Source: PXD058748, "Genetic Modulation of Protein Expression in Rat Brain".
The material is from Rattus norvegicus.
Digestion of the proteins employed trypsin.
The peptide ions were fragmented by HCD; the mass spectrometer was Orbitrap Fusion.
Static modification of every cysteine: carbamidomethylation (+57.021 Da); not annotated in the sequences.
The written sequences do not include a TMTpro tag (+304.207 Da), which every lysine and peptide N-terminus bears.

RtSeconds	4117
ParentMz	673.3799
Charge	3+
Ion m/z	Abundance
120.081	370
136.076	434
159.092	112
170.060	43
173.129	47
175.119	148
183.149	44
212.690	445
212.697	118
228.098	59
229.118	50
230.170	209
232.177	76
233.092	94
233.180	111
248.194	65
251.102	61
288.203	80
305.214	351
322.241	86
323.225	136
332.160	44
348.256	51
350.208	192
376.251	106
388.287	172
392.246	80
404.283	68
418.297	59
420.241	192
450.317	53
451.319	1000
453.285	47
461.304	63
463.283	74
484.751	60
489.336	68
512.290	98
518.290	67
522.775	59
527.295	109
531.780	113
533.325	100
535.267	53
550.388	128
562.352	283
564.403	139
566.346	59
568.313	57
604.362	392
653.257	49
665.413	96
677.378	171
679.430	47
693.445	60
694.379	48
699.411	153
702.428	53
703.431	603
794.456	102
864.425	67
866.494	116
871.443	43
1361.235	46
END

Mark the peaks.
  451.32 y1
  550.39 y2
  665.41 y3
  794.46 y4
  420.24 b1
  533.33 b2
  604.36 b3
  703.43 b4
  866.49 b5
  568.31 y8-NH3^2
  392.25 a1
  136.08 immonium Y
  305.21 tag ion

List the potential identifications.
DLAVYSASLEDVK
Match probability: 0.99